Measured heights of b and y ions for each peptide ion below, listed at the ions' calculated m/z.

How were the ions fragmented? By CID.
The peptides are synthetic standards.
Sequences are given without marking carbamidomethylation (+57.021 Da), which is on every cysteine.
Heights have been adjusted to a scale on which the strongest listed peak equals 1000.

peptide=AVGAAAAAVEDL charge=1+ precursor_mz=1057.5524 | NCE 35
370.208	30 [b5]
441.246	130 [b6]
512.283	420 [b7]
546.277	20 [y5]
583.320	790 [b8]
617.314	80 [y6]
682.388	1000 [b9]
688.351	90 [y7]
759.388	70 [y8]
811.431	760 [b10]
830.425	20 [y9]
887.447	140 [y10]
926.458	890 [b11]

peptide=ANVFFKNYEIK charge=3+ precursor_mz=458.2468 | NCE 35
147.113	40 [y1]
186.087	220 [b2]
260.197	160 [y2]
276.655	30 [y4^2]
285.156	120 [b3]
333.676	10 [y5^2]
354.197	10 [b6^2]
389.239	120 [y3]
397.724	330 [y6^2]
411.219	80 [b7^2]
432.224	100 [b4]
471.258	570 [y7^2]
492.751	30 [b8^2]
544.792	1000 [y8^2]
552.303	310 [y4]
557.272	60 [b9^2]
579.293	110 [b5]
594.327	650 [y9^2]
613.814	20 [b10^2]
651.348	170 [y10^2]
794.441	30 [y6]
941.509	30 [y7]

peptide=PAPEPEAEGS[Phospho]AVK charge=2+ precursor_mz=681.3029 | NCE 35
317.218	10 [y3]
395.193	60 [b4]
435.684	40 [y8^2]
484.217	20 [y4]
492.245	10 [b5]
541.238	30 [y5]
548.732	420 [y10^2]
597.258	540 [y11^2]
621.288	30 [b6]
632.776	1000 [y12^2]
670.281	10 [y6]
741.318	20 [y7]
821.368	30 [b8]
870.360	30 [y8]
967.413	150 [y9]
1096.456	20 [y10]
1193.509	80 [y11]
1215.493	10 [b12]

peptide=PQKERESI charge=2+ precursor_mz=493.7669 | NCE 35
219.134	40 [y2]
226.119	380 [b2]
320.182	20 [b5^2]
354.214	60 [b3]
381.211	60 [y6^2]
384.704	180 [b6^2]
428.220	390 [b7^2]
445.241	110 [y7^2]
483.256	60 [b4]
504.278	120 [y4]
633.320	350 [y5]
639.357	40 [b5]
761.415	1000 [y6]
768.400	50 [b6]
855.432	10 [b7]
889.474	80 [y7]

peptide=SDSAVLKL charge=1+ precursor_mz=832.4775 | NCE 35
260.197	130 [y2]
290.098	40 [b3]
361.135	130 [b4]
373.281	400 [y3]
460.204	640 [b5]
472.349	90 [y4]
543.386	80 [y5]
573.288	730 [b6]
630.419	1000 [y6]
701.383	450 [b7]

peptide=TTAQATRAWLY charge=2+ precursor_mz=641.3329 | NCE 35
182.081	10 [y1]
203.103	10 [b2]
295.165	220 [y2]
365.696	20 [b7^2]
402.198	20 [b4]
440.737	20 [y7^2]
473.235	30 [b5]
481.245	70 [y3]
494.254	320 [b9^2]
540.285	30 [y9^2]
550.796	1000 [b10^2]
552.282	160 [y4]
574.283	20 [b6]
708.383	50 [y5]
730.384	120 [b7]
801.421	150 [b8]
809.430	60 [y6]
880.468	60 [y7]
987.501	410 [b9]
1008.526	30 [y8]
1079.563	20 [y9]
1100.585	80 [b10]

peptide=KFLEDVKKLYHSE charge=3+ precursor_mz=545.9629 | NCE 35
235.092	50 [y2]
259.652	60 [b4^2]
276.171	30 [b2]
324.653	10 [y5^2]
366.700	10 [b6^2]
372.151	50 [y3]
388.701	50 [y6^2]
389.255	20 [b3]
430.747	30 [b7^2]
452.748	100 [y7^2]
494.795	80 [b8^2]
502.282	750 [y8^2]
518.297	160 [b4]
535.215	260 [y4]
559.796	40 [y9^2]
624.317	50 [y10^2]
633.324	360 [b5]
648.299	110 [y5]
680.859	200 [y11^2]
701.398	120 [b11^2]
732.393	70 [b6]
744.914	240 [b12^2]
754.393	1000 [y12^2]
776.394	130 [y6]
860.488	50 [b7]
904.489	20 [y7]

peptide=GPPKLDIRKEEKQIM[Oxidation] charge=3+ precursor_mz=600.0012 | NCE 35
252.134	20 [b3]
279.137	50 [y2]
380.229	30 [b4]
407.196	20 [y3]
439.266	30 [b8^2]
493.313	70 [b5]
503.314	40 [b9^2]
535.291	50 [y4]
539.290	40 [y8^2]
567.835	110 [b10^2]
608.340	470 [b6]
632.356	20 [b11^2]
653.345	60 [y10^2]
664.333	60 [y5]
696.404	40 [b12^2]
709.887	140 [y11^2]
721.424	20 [b7]
760.433	180 [b13^2]
773.935	110 [y12^2]
793.376	40 [y6]
816.975	110 [b14^2]
822.461	1000 [y13^2]
870.987	20 [y14^2]
921.471	50 [y7]
1190.656	10 [y9]

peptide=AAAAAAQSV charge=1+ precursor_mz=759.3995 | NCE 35
285.156	90 [b4]
333.177	60 [y3]
356.193	300 [b5]
404.214	70 [y4]
427.230	640 [b6]
475.251	90 [y5]
546.288	130 [y6]
555.289	940 [b7]
617.325	120 [y7]
642.321	1000 [b8]